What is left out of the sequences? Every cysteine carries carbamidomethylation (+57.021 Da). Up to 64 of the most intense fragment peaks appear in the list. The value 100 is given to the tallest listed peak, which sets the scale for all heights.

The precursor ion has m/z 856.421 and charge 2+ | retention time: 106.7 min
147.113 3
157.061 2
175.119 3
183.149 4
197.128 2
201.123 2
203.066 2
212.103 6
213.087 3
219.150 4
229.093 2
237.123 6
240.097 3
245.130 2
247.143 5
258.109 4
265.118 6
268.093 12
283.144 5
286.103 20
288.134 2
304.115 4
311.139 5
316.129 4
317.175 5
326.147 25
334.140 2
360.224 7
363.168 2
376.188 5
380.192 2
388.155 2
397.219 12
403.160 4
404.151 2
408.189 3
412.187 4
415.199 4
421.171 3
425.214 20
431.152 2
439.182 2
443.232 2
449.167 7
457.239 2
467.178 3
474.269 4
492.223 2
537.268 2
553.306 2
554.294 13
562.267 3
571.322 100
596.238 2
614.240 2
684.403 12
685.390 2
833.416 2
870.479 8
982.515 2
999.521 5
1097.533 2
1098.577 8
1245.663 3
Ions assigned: y1 +K = 147.113, y3 +NV = 360.224, y4 +N = 474.269, y5 +P = 571.322, y6 +I = 684.403, y7 +W = 870.479, y8 +E = 999.521, y9 +V = 1098.577, y10 +F = 1245.663, b2 +N[+0.9840]S = 203.066, b3 +T = 304.115, b4 +Y = 467.178, b5 +F = 614.240, y4-NH3 = 457.239, y5-NH3 = 554.294, y8-NH3 = 982.515, b3-H2O = 286.103, b4-H2O = 449.167, b5-H2O = 596.238, a4 = 439.182, internal-PN = 212.103, internal-FV-CO = 219.150, internal-NN = 229.093, internal-TY-CO = 237.123, internal-FV = 247.143, internal-TY = 265.118, internal-YF-CO = 283.144, internal-EW-CO = 288.134, internal-YF = 311.139, internal-EW = 316.129, internal-PNN = 326.147, internal-FVE = 376.188, internal-TYF = 412.187, internal-VEW = 415.199, internal-PNNV = 425.214, internal-FVEW = 562.267
Potential peptides:
#1 N[+0.9840]STYFVEWIPNNVK - 0.99
PTMs: deamidation on N1
Bonds covered: 11 of 13
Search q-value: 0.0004

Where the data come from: Recorded for this sample: organism: Cuerna striata; material: spermatostyles (pooled from several males); extract: SDS-PAGE gel slice, in-gel tryptic digest; fraction: gel slice 2. Digested with trypsin. The mass spectrometer used for acquisition was Orbitrap Fusion Lumos.